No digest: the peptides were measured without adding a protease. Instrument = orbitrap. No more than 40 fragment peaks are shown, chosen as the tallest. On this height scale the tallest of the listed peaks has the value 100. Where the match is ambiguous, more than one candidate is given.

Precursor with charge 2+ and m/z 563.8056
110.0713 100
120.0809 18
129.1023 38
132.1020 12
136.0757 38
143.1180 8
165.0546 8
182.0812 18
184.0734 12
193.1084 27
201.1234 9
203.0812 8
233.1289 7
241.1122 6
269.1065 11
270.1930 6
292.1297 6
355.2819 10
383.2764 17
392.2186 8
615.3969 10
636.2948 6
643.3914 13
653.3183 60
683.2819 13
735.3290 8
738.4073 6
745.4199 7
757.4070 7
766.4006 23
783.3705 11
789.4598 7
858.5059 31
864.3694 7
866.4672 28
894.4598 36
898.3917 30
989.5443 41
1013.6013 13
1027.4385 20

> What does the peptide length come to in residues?
9 residues long.

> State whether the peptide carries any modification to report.
No modification to report.

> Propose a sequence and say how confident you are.
#1 HMIRDIQTL (confidence 99%)

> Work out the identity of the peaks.
immonium H	110.0713
b5	653.3183
y8	989.5443
b7	894.4598
y7	858.5059
a7	866.4672
b6	766.4006
y1	132.1020
b2	269.1065
y6	745.4199
a6	738.4073
a2	241.1122
internal IR	270.1930
b5-NH3	636.2948